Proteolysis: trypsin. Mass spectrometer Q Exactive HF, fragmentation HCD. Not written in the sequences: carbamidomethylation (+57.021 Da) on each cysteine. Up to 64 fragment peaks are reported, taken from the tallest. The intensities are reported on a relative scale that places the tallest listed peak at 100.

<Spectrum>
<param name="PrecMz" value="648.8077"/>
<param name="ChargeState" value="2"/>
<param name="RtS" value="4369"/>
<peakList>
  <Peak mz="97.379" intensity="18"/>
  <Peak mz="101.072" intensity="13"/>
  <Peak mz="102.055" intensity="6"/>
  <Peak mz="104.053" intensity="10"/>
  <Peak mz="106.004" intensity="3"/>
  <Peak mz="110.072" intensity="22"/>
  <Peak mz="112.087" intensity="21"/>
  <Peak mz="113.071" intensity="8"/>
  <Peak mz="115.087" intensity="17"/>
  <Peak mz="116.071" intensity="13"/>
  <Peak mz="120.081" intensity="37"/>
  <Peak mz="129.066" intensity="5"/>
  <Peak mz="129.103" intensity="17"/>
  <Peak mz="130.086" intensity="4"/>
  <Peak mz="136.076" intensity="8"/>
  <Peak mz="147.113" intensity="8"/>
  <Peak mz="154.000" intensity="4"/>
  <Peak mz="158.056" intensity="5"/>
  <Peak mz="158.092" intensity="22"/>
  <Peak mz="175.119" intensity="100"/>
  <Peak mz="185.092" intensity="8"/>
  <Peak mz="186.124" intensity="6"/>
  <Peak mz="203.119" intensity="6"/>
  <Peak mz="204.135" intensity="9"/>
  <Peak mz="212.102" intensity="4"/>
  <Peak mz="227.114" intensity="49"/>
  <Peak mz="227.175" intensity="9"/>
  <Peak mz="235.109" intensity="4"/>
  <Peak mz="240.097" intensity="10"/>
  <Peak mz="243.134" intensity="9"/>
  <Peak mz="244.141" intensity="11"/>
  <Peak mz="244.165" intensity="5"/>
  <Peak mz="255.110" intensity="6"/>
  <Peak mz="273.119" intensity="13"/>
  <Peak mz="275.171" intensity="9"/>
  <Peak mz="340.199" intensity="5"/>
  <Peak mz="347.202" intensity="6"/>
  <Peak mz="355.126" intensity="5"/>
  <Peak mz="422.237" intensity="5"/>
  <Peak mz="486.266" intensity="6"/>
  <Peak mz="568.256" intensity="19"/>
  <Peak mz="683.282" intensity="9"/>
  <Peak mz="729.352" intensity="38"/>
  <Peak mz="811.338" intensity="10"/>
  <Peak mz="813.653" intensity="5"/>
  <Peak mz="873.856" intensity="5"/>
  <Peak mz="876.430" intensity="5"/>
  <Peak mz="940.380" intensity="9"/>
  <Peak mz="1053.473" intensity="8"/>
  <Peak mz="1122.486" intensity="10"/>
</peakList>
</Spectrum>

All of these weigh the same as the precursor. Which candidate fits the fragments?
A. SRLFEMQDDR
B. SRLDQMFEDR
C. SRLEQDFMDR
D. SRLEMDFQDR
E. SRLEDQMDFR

It is C, SRLEQDFMDR. b and y ions matched to peaks: 5 for A, 5 for B, 11 for C, 7 for D and 9 for E.

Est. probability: 0.99
What each peak is:
- immonium Q, 101.07
- immonium E, 102.06
- immonium M, 104.05
- immonium R-NH3, 112.09
- immonium F, 120.08
- y1-NH3, 158.09
- y1, 175.12
- b2-NH3, 227.11
- int LE, 243.13
- b2, 244.14
- y2-NH3, 273.12
- b3-NH3, 340.20
- b4, 486.27
- y4, 568.26
- y5, 683.28
- b6, 729.35
- y6, 811.34
- b7, 876.43
- y7, 940.38
- y8, 1053.47
- b9, 1122.49